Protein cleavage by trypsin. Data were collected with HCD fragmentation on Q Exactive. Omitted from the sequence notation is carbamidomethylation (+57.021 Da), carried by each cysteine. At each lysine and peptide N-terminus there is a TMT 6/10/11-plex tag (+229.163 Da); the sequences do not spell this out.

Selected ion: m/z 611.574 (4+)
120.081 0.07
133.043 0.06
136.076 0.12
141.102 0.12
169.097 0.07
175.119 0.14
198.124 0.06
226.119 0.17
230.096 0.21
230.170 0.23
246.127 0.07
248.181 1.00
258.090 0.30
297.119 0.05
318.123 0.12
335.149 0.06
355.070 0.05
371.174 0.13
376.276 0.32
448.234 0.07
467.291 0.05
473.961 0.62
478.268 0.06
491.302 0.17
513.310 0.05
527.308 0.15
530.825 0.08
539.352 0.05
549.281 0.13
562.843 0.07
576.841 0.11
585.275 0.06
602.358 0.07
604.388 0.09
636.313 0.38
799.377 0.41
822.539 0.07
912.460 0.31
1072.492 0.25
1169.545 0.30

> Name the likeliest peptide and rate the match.
APQQGLLSLHPCLYSTLCR
ID confidence: 99%
Other contenders: none found

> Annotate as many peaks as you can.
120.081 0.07 [none]
133.043 0.06 [C(cam) immonium]
136.076 0.12 [Y immonium]
141.102 0.12 [none]
169.097 0.07 [none]
175.119 0.14 [y1]
198.124 0.06 [none]
226.119 0.17 [none]
230.096 0.21 [none]
230.170 0.23 [intact tag]
246.127 0.07 [none]
248.181 1.00 [none]
258.090 0.30 [none]
297.119 0.05 [none]
318.123 0.12 [y2-NH3]
335.149 0.06 [y2]
355.070 0.05 [none]
371.174 0.13 [int PCL]
376.276 0.32 [none]
448.234 0.07 [y3]
467.291 0.05 [none]
473.961 0.62 [none]
478.268 0.06 [none]
491.302 0.17 [none]
513.310 0.05 [none]
527.308 0.15 [none]
530.825 0.08 [none]
539.352 0.05 [none]
549.281 0.13 [y4]
562.843 0.07 [none]
576.841 0.11 [none]
585.275 0.06 [y9^2+]
602.358 0.07 [none]
604.388 0.09 [none]
636.313 0.38 [y5]
799.377 0.41 [y6]
822.539 0.07 [none]
912.460 0.31 [y7]
1072.492 0.25 [y8]
1169.545 0.30 [y9]